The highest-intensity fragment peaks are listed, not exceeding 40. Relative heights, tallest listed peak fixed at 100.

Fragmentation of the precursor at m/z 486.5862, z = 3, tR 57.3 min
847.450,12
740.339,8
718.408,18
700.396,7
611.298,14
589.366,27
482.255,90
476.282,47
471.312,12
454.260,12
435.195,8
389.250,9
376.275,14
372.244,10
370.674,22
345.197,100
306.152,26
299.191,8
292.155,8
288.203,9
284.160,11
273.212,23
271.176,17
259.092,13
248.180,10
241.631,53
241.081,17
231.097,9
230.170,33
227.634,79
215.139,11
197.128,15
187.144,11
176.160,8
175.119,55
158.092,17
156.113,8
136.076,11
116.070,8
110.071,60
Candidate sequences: {"[+229.1629]-N[+0.9840]HEEEISTLR": 0.99}
Theoretical neutral mass: 1456.7361 Da | Matched intensity: 77% | Cleavages seen: 9 of 9 | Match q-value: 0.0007 | Order not shown by the fragments: none
Fragment annotation:
| m/z | ion |
|---|---|
| 110.071 | immonium H |
| 158.092 | y1-NH3 |
| 175.119 | y1 |
| 187.144 | int TL-CO |
| 197.128 | int TL-H2O |
| 215.139 | int TL |
| 230.170 | whole tag |
| 231.097 | int EE-CO |
| 241.081 | int EE-H2O |
| 241.631 | b2++ |
| 259.092 | int EE |
| 271.176 | y2-NH3 |
| 288.203 | y2 |
| 306.152 | b3++ |
| 345.197 | b1 |
| 370.674 | b4++ |
| 389.250 | y3 |
| 435.195 | b5++ |
| 454.260 | a2 |
| 476.282 | y4 |
| 482.255 | b2 |
| 589.366 | y5 |
| 611.298 | b3 |
| 700.396 | y6-H2O |
| 718.408 | y6 |
| 740.339 | b4 |
| 847.450 | y7 |

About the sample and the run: Organism: Homo sapiens. Sample details: strain: KKU-213; material: biliary tract cancer cells; extract: whole proteome. Protease for the digest: trypsin. The instrument was Q Exactive.